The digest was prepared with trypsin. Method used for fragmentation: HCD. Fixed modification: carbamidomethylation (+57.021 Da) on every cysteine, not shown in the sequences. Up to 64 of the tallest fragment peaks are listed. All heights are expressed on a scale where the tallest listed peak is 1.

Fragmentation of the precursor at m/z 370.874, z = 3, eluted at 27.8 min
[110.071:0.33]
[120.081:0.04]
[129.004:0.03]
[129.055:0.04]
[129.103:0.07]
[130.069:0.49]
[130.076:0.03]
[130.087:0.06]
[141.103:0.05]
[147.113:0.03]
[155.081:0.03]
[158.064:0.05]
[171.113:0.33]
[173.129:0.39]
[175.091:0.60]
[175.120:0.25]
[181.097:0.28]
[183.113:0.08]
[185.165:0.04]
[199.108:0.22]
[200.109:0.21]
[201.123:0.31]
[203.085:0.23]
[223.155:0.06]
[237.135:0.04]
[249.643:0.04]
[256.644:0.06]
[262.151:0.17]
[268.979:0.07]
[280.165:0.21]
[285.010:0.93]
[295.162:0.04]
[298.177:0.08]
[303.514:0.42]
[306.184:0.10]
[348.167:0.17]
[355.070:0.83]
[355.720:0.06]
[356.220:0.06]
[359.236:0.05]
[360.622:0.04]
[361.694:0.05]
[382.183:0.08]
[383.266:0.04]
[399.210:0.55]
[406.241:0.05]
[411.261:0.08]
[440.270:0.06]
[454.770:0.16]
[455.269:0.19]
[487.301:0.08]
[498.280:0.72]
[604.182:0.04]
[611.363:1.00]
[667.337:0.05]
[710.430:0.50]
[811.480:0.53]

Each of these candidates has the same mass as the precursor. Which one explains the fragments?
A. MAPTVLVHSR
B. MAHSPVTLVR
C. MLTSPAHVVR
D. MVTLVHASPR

Which one? A, MAPTVLVHSR.

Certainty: very high, 99%
Explained peaks:
- immonium H, 110.07
- internal PT-CO, 171.11
- internal TV-CO, 173.13
- a2, 175.09
- y1, 175.12
- internal PT-H2O, 181.10
- internal TV-H2O, 183.11
- internal PT, 199.11
- y3++, 200.11
- internal TV, 201.12
- b2, 203.09
- internal VH, 237.14
- y4++, 249.64
- y2, 262.15
- internal PTV-H2O, 280.17
- internal PTV, 298.18
- y8+++, 303.51
- y5++, 306.18
- y6++, 355.72
- y3-NH3, 382.18
- y3, 399.21
- y7++, 406.24
- internal PTVL, 411.26
- y8++, 454.77
- y4, 498.28
- y5, 611.36
- y6, 710.43
- y7, 811.48